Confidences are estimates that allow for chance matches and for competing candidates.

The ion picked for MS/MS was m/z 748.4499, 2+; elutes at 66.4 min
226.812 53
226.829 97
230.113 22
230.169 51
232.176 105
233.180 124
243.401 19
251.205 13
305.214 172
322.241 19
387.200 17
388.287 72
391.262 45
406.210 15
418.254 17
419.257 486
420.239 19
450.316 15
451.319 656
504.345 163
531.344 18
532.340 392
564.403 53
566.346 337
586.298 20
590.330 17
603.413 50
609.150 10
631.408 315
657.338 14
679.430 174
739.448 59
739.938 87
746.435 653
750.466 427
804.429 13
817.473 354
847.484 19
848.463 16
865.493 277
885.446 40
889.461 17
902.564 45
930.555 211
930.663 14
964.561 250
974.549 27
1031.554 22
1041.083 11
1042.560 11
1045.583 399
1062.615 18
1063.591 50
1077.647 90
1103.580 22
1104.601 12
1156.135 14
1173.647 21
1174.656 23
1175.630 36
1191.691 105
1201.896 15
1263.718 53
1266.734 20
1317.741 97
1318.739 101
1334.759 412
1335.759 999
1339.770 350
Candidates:
* (+304.21)-NIVDAIDK(+304.21) [high, 99%]
Modifications: a TMTpro tag on the N-terminus and a TMTpro tag on K8 | Elemental formula: C54[13C]14H116N12[15N]4O20 | Monoisotopic mass: 1494.8903 Da | Mass error: -3.4 ppm | Bonds covered: 7 of 7 | Order taken from the database: none
Fragment annotation:
whole tag: 305.214
a1: 391.262
b1: 419.257
y1: 451.319
a2: 504.345
b2: 532.340
y2: 566.346
a3: 603.413
b3: 631.408
y3: 679.430
parent-H2O++: 739.448
parent-NH3++: 739.938
b4: 746.435
y4: 750.466
b5: 817.473
y5-H2O: 847.484
y5-NH3: 848.463
y5: 865.493
a6: 902.564
b6: 930.555
y6: 964.561
b7: 1045.583
y7: 1077.647

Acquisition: Proteins were subjected to digestion with trypsin. Analysis was carried out on Orbitrap Fusion Lumos.